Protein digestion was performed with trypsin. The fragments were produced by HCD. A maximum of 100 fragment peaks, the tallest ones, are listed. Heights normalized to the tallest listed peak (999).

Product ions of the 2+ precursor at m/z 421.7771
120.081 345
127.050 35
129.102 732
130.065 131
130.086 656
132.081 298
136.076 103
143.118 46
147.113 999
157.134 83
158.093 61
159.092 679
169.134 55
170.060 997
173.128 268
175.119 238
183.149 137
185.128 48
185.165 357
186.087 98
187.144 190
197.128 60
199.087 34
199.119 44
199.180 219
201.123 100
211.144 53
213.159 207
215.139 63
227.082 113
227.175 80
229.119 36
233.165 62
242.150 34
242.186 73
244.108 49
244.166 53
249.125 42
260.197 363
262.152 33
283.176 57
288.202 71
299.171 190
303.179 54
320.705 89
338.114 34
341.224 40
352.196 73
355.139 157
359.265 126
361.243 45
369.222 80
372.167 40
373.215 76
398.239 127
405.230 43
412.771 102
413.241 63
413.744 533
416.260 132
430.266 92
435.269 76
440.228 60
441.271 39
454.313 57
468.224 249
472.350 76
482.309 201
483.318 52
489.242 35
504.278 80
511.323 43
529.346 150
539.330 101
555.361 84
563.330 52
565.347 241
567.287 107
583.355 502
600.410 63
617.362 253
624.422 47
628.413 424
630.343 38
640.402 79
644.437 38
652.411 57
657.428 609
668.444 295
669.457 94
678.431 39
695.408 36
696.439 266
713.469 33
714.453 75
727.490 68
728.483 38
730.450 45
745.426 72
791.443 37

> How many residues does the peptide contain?
7 amino acid residues.

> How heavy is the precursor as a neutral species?
841.540 Da, the result of (m/z minus 1.00728) times 2.

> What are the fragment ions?
y1-H2O	129.102
y1-NH3	130.086
y1	147.113
y2-H2O	242.186
y2	260.197
b5-H2O++	283.176
y3	359.265
precursor-H2O++	412.771
y4	472.350
a5	555.361
b5-H2O	565.347
b5	583.355
a6	668.444
b6-H2O	678.431
b6	696.439
y6	714.453

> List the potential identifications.
1. KQNLVIK (prob. 95%)